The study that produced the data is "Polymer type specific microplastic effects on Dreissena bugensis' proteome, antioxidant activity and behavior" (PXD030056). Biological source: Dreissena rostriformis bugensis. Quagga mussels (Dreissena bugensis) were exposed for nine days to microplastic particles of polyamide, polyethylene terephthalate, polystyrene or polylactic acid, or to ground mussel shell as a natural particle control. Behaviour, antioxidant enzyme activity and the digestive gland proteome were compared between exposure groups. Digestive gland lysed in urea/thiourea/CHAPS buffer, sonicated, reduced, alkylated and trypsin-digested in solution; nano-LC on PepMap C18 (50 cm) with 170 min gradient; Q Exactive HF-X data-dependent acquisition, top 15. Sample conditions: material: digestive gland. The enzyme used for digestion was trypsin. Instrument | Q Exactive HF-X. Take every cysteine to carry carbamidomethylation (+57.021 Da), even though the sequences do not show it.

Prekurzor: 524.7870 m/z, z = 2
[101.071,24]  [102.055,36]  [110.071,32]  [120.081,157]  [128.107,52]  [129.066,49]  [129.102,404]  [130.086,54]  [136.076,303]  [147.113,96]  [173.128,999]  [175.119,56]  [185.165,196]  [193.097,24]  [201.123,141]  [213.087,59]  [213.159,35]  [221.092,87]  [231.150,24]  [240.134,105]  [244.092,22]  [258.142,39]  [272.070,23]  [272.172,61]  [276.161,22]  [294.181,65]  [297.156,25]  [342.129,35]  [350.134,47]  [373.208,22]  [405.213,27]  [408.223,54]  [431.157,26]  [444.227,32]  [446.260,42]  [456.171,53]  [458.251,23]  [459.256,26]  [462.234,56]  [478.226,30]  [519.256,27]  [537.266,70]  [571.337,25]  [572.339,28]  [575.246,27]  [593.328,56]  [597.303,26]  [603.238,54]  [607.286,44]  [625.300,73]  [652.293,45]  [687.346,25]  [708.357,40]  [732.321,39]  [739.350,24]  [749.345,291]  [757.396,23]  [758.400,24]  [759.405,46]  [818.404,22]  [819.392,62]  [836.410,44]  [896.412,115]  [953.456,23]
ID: LVQDFGLEK
Confidence: very high
Molecular formula: C48H77N11O15
Mass error: -0.6 ppm
Matched intensity: 27%
Backbone bonds with an ion: 5 of 8
Source protein: Glycerol-3-phosphate dehydrogenase (DPMN_189351, A0A9D4DUQ8)
Protein positions: 484-492
Order not fixed by the main ion series: L1-V2, G6-E8
Ion assignments: 147.11 is y(1)+; 446.26 is y(4)+; 593.33 is y(5)+; 708.36 is y(6)+; 836.41 is y(7)+; 213.16 is b(2)+; 129.10 is y(1)-H2O+; 130.09 is y(1)-NH3+; 258.14 is y(2)-H2O+; 818.40 is y(7)-H2O+; 819.39 is y(7)-NH3+; 185.17 is a(2)+; 101.07 is Q immonium; 102.06 is E immonium; 120.08 is F immonium
Another precursor seems to contribute: SIYGEKFPDENFK [z=3] - 201.12 is b(2)+; 294.18 is y(2)+; 408.22 is y(3)+; 537.27 is y(4)+; 652.29 is y(5)+; 749.35 is y(6)+; 896.41 is y(7)+